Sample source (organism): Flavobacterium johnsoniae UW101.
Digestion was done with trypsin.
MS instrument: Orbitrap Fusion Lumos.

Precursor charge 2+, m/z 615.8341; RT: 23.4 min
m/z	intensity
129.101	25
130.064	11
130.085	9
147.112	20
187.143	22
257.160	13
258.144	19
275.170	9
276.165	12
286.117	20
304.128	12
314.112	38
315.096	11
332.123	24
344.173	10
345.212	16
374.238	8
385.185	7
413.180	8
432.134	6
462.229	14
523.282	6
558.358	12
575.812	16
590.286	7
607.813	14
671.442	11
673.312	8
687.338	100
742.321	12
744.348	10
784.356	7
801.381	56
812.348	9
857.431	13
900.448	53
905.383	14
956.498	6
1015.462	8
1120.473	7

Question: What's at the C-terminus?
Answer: Lysine [K].

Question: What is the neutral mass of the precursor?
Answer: 1229.654 Da, i.e. (m/z − 1.00728) × 2.

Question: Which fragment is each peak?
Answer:
129.101: y1-18
147.112: y1
258.144: y2-17
857.431: b8
257.160: y2-18
558.358: y5
671.442: y6
744.348: b7
130.085: y1-17
275.170: y2
673.312: b6
374.238: y3
432.134: b4
956.498: b9

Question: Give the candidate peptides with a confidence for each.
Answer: SDNDKIALVQK
Assignment confidence: near certain